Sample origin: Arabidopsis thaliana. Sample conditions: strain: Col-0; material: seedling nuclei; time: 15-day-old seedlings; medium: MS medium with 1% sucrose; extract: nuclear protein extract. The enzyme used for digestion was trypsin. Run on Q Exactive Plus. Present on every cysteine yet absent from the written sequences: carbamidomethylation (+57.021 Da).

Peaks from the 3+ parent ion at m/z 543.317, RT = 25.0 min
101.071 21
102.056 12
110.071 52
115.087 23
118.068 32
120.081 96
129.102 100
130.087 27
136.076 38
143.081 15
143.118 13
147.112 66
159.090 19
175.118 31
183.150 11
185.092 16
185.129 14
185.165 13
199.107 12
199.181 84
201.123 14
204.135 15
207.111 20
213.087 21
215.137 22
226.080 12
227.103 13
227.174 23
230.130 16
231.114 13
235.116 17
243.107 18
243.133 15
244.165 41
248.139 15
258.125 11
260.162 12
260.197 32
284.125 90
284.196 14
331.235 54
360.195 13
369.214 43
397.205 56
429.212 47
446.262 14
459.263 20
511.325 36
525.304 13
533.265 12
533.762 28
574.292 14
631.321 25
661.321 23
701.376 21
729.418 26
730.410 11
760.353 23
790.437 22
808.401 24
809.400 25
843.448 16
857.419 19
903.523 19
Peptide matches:
1. LIELQQLEEEKKK	0.90
Theoretical neutral mass: 1626.9192 Da
Intensity explained: 23%
Bonds covered: 4 of 12
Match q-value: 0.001
Order not fixed by the main ion series: E3-Q6, E8-K12
Fragment ions: Imm-Q at 101.071; Imm-E at 102.056; y1-H2O at 129.102; y1-NH3 at 130.087; y1 at 147.112; a2 at 199.181; b2 at 227.174; y11++ at 701.376; y6 at 790.437; y7 at 903.523
Another precursor seems to contribute: QFFSDVANR (2+), giving y1 at 175.118; y3 at 360.195; y4 at 459.263; y5 at 574.292; y6 at 661.321